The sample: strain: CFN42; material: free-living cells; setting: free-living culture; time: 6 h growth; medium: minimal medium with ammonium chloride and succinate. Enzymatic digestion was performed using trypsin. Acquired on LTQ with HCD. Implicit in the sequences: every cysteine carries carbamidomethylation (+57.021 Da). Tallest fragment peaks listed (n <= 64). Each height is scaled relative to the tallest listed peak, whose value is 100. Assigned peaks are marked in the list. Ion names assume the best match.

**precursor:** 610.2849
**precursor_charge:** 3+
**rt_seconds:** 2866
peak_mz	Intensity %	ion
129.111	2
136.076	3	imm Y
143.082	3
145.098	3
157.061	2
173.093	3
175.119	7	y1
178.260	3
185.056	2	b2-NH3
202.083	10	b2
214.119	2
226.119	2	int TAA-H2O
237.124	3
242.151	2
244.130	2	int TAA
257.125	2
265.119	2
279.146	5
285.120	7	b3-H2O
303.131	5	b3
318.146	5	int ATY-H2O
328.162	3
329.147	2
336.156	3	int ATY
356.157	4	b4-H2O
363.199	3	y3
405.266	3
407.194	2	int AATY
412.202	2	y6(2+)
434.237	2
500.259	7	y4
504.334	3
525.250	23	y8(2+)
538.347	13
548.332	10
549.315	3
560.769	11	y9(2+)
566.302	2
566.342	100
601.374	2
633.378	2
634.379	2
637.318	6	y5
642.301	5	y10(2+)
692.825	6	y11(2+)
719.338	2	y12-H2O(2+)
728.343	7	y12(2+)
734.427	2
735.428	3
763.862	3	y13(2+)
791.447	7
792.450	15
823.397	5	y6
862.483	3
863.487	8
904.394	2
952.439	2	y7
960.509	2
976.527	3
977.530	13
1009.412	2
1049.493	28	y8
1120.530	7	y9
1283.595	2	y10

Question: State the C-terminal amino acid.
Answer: The residue is arginine (R).

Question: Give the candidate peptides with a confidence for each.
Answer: SNTAATYAPEWHHSTR [0.99]